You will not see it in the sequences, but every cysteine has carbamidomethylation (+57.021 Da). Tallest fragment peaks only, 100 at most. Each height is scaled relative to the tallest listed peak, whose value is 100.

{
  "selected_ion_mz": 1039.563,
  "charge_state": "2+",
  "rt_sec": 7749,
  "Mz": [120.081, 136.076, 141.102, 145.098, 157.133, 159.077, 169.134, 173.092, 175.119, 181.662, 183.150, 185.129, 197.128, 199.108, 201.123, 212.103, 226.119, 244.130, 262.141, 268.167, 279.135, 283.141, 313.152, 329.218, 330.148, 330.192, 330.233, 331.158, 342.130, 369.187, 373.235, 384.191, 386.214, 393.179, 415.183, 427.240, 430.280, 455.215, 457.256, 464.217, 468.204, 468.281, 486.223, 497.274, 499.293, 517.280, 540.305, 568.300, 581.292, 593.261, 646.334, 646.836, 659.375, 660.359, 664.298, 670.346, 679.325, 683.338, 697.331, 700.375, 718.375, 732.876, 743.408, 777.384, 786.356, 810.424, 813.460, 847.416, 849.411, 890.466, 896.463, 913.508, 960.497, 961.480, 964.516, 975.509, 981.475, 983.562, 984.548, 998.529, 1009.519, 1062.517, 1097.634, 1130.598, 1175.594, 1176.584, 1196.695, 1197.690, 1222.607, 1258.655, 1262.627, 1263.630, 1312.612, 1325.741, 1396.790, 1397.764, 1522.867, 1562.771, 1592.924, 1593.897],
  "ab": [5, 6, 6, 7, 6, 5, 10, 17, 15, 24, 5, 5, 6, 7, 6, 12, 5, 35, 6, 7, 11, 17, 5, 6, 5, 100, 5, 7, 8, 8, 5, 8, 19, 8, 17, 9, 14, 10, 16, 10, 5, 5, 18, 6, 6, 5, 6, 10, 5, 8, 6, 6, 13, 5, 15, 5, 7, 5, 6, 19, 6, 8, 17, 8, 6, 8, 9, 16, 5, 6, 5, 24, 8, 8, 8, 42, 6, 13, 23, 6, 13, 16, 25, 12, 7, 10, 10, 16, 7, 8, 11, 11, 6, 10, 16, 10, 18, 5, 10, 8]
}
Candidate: APTTDPVAEVLAGLPTDAAIR
Assignment confidence: 98%
PTMs: none
Molecular formula: C91H152N24O31
Monoisotopic mass: 2077.1055 Da
Share of listed intensity explained: 19%
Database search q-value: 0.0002
Protein match: Nuclease SbcCD subunit D (Rv1277, Q50699)
Residues: 169-189
Species: Mycobacterium tuberculosis
Measured neutral mass: 2077.111 Da
Stretches of unproven order: A1-D5, P6-V7, G13-L14, P15-D17, A18-I20
Fragment ions: 175.119 y1, 430.280 y4, 743.408 y7, 913.508 y9, 984.548 y10, 1097.634 y11, 1196.695 y12, 1325.741 y13, 1396.790 y14, 1592.924 y16, 486.223 b5, 981.475 b10, 540.305 y11-H2O^2, 896.463 y18-NH3^2, 468.204 b5-H2O, 141.102 a2

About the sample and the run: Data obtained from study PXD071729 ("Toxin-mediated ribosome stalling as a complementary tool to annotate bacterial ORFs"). The biological source of the sample is Mycobacterium tuberculosis H37Rv. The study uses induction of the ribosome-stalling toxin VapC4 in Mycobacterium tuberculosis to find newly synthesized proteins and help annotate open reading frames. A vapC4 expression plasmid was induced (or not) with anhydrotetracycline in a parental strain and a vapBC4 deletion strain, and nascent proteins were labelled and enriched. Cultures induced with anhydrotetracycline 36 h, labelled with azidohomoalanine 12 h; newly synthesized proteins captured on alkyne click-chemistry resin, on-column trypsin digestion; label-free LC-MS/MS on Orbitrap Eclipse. Proteolysis was carried out with trypsin. The experiment used Orbitrap Eclipse as its mass spectrometer.